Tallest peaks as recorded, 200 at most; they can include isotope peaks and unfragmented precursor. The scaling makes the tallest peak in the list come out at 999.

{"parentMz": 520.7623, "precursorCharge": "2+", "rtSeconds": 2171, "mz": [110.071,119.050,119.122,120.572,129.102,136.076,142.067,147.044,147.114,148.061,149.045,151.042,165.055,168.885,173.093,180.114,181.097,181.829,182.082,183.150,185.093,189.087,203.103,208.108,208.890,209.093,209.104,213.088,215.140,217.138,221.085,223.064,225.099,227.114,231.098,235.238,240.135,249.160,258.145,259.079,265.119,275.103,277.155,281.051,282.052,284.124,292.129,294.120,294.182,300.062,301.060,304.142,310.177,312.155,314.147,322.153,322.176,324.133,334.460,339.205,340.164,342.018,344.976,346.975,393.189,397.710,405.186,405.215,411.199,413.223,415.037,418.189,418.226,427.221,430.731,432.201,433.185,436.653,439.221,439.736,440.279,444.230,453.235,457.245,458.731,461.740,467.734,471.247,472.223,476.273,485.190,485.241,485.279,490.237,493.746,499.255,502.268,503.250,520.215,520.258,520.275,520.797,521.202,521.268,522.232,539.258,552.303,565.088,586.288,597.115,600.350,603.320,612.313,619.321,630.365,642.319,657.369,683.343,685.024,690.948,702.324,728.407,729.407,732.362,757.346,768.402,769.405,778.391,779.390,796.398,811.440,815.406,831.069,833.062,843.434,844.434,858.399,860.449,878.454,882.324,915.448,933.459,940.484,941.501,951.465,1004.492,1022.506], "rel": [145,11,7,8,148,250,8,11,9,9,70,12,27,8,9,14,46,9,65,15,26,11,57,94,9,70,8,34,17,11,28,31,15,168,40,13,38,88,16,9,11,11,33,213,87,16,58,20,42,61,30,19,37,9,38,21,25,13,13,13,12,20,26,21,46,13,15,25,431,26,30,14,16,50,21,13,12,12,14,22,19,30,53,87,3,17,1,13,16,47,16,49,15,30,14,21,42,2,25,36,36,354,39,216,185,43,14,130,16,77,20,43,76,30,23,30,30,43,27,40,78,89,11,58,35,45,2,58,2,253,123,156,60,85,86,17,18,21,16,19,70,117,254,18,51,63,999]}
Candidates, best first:
#1 QPLYQPSHA (prob. 0.99)
Formula: C47H69N13O14 | Monoisotopic mass: 1039.5087 Da | Mass error: +1.3 ppm | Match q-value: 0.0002 | Protein's organism: Homo sapiens
Fragment assignments:
411.199,y4
796.398,b7-H2O
136.076,immonium Y
227.114,y2
815.406,y7
110.071,immonium H
933.459,b8-H2O
208.108,b2-H2O
702.324,y6
612.313,b5-H2O
209.093,b2-NH3
951.465,b8
485.241,b4-NH3
393.189,y4-H2O
539.258,y5
502.268,b4
314.147,y3
322.176,b3-NH3
405.215,LYQ internal
322.153,PSH internal
304.142,PSH-H2O internal
339.205,b3
209.104,y2-H2O

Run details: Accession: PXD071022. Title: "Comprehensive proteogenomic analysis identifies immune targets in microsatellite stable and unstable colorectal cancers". The sample derives from Homo sapiens. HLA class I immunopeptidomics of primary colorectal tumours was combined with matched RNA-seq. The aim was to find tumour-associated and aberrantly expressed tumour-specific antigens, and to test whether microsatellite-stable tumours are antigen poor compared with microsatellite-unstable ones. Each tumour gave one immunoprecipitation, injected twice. Conditions of this sample: material: primary tumor tissue (large intestine); clinical group: mucinous adenocarcinoma; extract: HLA class I peptides (W6/32 immunoprecipitation). Prep note: protease digestion skipped. Source instrument: Orbitrap Ascend.